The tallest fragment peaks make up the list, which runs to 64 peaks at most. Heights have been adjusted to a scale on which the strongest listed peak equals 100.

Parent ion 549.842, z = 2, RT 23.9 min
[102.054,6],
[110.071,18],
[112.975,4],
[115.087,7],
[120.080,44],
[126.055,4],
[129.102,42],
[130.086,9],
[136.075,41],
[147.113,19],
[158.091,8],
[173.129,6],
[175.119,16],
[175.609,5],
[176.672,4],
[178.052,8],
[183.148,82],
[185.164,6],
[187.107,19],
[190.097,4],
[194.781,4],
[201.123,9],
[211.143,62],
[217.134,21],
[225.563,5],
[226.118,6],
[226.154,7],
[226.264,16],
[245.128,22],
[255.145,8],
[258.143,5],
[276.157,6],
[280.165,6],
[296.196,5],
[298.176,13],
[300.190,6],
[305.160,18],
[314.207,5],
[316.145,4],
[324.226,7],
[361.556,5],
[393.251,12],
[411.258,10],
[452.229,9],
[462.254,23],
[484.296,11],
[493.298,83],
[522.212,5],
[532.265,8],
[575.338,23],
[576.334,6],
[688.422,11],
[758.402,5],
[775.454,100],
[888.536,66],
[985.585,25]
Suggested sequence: LPLSILK[+58.0055]EK, probability 0.75; none of these, probability 0.25
Labelled peaks: 102.054 (immonium E); 129.102 (y(1)-H2O); 130.086 (y(1)-NH3); 147.113 (y(1)); 173.129 (internal LS-CO); 183.148 (a(2)); 201.123 (internal LS); 211.143 (b(2)); 258.143 (y(2)-H2O); 276.157 (y(2)); 280.165 (internal PLS-H2O); 296.196 (internal LSI-H2O); 298.176 (internal PLS); 300.190 (internal LK[+58.0055]); 314.207 (internal LSI); 324.226 (b(3)); 393.251 (b(4)-H2O); 411.258 (b(4)); 462.254 (y(3)); 484.296 (y(8)-H2O++); 493.298 (y(8)++); 575.338 (y(4)); 688.422 (y(5)); 775.454 (y(6)); 888.536 (y(7)); 985.585 (y(8))

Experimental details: Digested with trypsin. Acquisition was done on Orbitrap Exploris 480.